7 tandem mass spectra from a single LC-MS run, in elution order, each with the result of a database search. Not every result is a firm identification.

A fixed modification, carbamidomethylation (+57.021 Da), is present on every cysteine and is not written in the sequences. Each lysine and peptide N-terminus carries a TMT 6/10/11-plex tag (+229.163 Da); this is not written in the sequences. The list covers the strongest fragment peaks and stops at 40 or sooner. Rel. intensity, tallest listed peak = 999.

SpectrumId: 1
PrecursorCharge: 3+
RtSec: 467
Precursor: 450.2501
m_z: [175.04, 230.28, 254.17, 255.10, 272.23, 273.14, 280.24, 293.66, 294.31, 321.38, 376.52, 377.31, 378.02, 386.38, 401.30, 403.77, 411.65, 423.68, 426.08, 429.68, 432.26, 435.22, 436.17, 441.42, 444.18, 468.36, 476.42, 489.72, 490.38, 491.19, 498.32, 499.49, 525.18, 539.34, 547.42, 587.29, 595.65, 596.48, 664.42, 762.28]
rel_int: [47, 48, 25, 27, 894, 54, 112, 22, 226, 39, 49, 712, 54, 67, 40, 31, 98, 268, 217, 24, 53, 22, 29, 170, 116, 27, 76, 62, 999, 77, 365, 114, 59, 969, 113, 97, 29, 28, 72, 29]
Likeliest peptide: KPS[+79.9663]PEPR [85%]
Elemental formula: C51[13C]8H100N13[15N]2O18P
Calculated monoisotopic mass: 1347.7317 Da
Bonds covered: 5 of 6
Matched peaks:
| m/z | ion |
|---|---|
| 175.04 | y1 |
| 254.17 | y2-H2O |
| 272.23 | y2 |
| 294.31 | b1^2 |
| 377.31 | b3-H3PO4^2 |
| 401.30 | y3 |
| 426.08 | b4-H3PO4^2 |
| 490.38 | b5-H3PO4^2 |
| 498.32 | y4 |
| 499.49 | y4 isotope |
| 539.34 | b5^2 |
| 587.29 | b1 |
| 664.42 | y6-H3PO4 |
| 762.28 | y6 |

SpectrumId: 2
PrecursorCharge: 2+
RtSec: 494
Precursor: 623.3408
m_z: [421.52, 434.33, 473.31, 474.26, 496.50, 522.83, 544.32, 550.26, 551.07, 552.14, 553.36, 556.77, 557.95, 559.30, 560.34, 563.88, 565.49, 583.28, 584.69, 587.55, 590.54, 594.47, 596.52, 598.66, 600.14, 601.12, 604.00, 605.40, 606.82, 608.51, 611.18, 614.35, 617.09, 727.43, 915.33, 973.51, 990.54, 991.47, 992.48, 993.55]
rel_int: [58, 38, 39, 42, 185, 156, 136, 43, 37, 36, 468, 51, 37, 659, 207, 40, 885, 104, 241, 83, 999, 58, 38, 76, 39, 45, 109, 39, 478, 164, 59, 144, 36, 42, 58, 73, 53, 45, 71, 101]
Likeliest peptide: unidentified

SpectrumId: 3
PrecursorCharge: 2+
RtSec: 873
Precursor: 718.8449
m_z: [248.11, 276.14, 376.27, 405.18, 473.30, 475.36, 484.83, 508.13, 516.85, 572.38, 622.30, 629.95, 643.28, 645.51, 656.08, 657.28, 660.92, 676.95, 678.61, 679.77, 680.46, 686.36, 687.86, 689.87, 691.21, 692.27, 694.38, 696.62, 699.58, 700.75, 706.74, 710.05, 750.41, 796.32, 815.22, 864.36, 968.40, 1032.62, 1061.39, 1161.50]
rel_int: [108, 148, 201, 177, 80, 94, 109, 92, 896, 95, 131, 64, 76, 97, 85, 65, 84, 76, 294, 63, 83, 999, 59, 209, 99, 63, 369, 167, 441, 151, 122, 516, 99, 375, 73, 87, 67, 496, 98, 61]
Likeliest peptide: no peptide assigned

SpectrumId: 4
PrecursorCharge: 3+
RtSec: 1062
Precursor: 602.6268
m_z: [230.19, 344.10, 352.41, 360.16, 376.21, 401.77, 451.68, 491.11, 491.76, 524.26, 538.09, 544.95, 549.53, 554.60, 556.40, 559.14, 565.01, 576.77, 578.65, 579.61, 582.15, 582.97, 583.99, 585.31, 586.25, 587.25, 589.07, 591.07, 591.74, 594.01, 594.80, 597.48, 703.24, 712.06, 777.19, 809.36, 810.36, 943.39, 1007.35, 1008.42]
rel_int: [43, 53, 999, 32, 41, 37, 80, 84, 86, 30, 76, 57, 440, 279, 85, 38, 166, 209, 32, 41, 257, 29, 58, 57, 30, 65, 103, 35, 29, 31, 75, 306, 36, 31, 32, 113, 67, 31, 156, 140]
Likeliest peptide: not identified

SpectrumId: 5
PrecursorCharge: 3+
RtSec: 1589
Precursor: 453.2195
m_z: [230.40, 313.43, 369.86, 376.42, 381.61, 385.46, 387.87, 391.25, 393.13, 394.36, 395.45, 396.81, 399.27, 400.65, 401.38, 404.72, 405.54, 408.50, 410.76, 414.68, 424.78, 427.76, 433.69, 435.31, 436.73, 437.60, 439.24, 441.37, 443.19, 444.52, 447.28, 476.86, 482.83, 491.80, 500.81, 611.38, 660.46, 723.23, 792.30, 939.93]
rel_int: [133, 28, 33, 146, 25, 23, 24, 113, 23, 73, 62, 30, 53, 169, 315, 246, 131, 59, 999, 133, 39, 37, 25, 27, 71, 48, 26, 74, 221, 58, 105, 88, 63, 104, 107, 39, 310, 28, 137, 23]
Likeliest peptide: GLCGT[+79.9663]AGGISR [15%]; else GLCGTAGGIS[+79.9663]R [10%]
Matched peaks (first sequence):
| m/z | ion |
|---|---|
| 414.68 | b7-H3PO4^2 |
| 435.31 | b6^2 |
| 443.19 | b8-H3PO4^2 |
| 447.28 | precursor-H2O^3 |

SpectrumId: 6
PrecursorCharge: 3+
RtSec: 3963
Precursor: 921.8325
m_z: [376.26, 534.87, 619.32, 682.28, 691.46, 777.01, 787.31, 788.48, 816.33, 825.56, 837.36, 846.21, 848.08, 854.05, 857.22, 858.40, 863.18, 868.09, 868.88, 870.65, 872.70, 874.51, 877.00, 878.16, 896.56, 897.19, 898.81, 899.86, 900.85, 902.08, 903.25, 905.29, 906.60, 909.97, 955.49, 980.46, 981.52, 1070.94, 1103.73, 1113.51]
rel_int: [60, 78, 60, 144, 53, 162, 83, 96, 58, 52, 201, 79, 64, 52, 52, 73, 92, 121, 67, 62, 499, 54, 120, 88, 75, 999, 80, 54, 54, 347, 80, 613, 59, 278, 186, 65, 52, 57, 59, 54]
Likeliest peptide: not identified

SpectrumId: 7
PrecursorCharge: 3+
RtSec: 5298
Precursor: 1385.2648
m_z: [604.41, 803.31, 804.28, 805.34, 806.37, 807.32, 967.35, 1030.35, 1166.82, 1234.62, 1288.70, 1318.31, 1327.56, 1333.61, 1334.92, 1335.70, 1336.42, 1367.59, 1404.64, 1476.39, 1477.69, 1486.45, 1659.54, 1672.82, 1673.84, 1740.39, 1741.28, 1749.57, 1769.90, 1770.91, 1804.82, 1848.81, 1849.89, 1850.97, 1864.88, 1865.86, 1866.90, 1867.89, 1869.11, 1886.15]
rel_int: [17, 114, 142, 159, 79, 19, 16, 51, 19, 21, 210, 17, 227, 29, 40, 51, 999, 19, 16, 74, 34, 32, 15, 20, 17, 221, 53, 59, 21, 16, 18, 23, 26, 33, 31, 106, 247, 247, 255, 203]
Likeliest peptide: no peptide assigned

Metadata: Organism(s): Homo sapiens. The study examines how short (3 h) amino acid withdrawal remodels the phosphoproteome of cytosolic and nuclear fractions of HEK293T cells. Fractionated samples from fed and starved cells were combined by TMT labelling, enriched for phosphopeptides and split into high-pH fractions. Conditions of this sample: strain: HEK293T; material: cells; extract: phosphopeptide enrichment (Fe-NTA); fraction: 6. Proteolysis was carried out with trypsin. Fragmentation was carried out by CID, with Orbitrap Fusion Lumos as the instrument. The fragment scans are low resolution (about ±0.5 m/z).